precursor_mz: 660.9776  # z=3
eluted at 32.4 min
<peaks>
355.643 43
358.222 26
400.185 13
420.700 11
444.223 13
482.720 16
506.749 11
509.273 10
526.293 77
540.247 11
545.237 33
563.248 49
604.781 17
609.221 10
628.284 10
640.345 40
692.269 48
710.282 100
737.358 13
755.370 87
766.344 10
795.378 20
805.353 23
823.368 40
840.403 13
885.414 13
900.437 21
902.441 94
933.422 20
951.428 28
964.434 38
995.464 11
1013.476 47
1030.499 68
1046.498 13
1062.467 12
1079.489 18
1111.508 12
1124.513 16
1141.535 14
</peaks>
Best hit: TPNSYM[+15.9949]LQQFDNPANPK (0.99)
Theoretical neutral mass: 1979.9047 Da; Matched intensity: 69%; Bonds covered: 8 of 16; From protein: Cysteine synthase, chloroplastic/chromoplastic (OASB, P47999); Location: 209-225; Protein's organism: Arabidopsis thaliana; Neutral mass: 1979.911 Da; Order not fixed by the main ion series: T1-S4, N12-K17
Fragment assignments:
<peaks>
355.643 43 (?)
358.222 26 (?)
400.185 13 (b4)
420.700 11 (?)
444.223 13 (?)
482.720 16 (?)
506.749 11 (y9-H2O 2+)
509.273 10 (y5-NH3)
526.293 77 (?)
540.247 11 (?)
545.237 33 (b5-H2O)
563.248 49 (b5)
604.781 17 (?)
609.221 10 (?)
628.284 10 (?)
640.345 40 (y6)
692.269 48 (b6-H2O)
710.282 100 (b6)
737.358 13 (y7-H2O)
755.370 87 (y7)
766.344 10 (?)
795.378 20 (a7)
805.353 23 (b7-H2O)
823.368 40 (b7)
840.403 13 (?)
885.414 13 (y8-NH3)
900.437 21 (?)
902.441 94 (y8)
933.422 20 (b8-H2O)
951.428 28 (b8)
964.434 38 (?)
995.464 11 (?)
1013.476 47 (y9-NH3)
1030.499 68 (y9)
1046.498 13 (?)
1062.467 12 (b9-NH3)
1079.489 18 (b9)
1111.508 12 (?)
1124.513 16 (?)
1141.535 14 (y10-NH3)
</peaks>

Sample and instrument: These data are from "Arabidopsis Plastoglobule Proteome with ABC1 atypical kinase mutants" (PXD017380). The sample derives from Arabidopsis thaliana. Sample details: strain: Col-0; time: 2.5 weeks growth; medium: soil, 16 hour photoperiod. Digested with trypsin. Data were collected on Q Exactive.